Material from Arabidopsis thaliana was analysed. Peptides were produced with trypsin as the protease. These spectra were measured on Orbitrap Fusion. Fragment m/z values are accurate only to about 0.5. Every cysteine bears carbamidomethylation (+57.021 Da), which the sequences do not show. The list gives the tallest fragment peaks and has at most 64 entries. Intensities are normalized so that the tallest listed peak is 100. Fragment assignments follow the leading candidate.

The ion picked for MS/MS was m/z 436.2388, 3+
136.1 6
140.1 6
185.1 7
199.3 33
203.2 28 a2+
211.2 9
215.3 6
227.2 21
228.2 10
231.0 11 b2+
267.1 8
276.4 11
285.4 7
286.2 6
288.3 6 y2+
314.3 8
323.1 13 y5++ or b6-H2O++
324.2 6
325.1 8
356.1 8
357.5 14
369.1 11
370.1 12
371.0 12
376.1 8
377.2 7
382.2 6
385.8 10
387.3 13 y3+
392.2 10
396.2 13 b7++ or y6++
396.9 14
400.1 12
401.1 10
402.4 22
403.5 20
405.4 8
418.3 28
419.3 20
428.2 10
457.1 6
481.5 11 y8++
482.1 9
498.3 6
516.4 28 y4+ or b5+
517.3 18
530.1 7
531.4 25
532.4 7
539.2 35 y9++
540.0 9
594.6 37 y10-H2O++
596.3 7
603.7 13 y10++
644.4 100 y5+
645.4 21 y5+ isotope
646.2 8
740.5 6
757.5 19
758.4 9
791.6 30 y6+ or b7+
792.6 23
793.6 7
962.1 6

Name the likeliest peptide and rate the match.
TEDGIFKEVLR
Est. probability: 99%

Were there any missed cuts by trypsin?
Missed cleavage count: 1; located after K7.

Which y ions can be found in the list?
y2, y3, y5, y8, y9 and y10.

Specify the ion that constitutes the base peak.
m/z 644.4 is y5+: the last 5 residues (KEVLR), charge 1+.

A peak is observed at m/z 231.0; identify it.
mz=231.0; ion=b2+; description=the first 2 residues (TE), charge 1+